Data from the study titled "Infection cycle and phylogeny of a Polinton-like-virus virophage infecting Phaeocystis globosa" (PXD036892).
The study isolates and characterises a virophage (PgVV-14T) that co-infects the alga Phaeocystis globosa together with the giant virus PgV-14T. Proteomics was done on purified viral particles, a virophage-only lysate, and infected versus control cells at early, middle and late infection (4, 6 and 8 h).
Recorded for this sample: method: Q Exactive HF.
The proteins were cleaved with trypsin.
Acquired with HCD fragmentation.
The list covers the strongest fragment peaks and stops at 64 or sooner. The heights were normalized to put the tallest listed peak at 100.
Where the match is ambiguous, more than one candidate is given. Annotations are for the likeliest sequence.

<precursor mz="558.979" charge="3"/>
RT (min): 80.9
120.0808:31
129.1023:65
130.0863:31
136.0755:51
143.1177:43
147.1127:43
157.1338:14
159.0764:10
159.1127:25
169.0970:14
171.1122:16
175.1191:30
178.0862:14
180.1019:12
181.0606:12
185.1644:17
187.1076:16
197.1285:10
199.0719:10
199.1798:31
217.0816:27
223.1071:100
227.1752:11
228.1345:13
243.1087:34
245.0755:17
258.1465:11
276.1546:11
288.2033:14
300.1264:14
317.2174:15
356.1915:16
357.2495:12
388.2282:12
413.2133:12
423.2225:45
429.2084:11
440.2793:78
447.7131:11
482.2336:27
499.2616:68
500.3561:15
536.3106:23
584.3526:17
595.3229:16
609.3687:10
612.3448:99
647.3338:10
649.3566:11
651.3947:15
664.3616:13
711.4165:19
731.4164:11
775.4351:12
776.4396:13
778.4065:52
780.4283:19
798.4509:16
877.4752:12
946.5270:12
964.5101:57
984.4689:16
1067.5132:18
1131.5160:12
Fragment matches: [(147.1127, "y1 +K"), (276.1546, "y2 +E"), (423.2225, "y3 +F"), (536.3106, "y4 +I"), (664.3616, "y5 +Q"), (778.4065, "y6 +N"), (877.4752, "y7 +V"), (964.5101, "y8 +S"), (499.2616, "b5"), (612.3448, "b6 +I"), (711.4165, "b7 +V"), (798.4509, "b8 +S"), (129.1023, "y1-H2O"), (130.0863, "y1-NH3"), (258.1465, "y2-H2O"), (647.3338, "y5-NH3"), (482.2336, "b5-NH3"), (595.3229, "b6-NH3"), (780.4283, "b8-H2O"), (584.3526, "a6"), (243.1087, "int(ANG)"), (356.1915, "int(NQI)"), (413.2133, "int(NGQI)"), (429.2084, "int(SVNQ)"), (120.0808, "Imm-F")]
Candidate: KANGQIVSVNQIFEK [99%]
Monoisotopic mass: 1673.9101 Da | Bonds covered: 10 of 14 | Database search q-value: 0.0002 | Order taken from the database: K1-Q5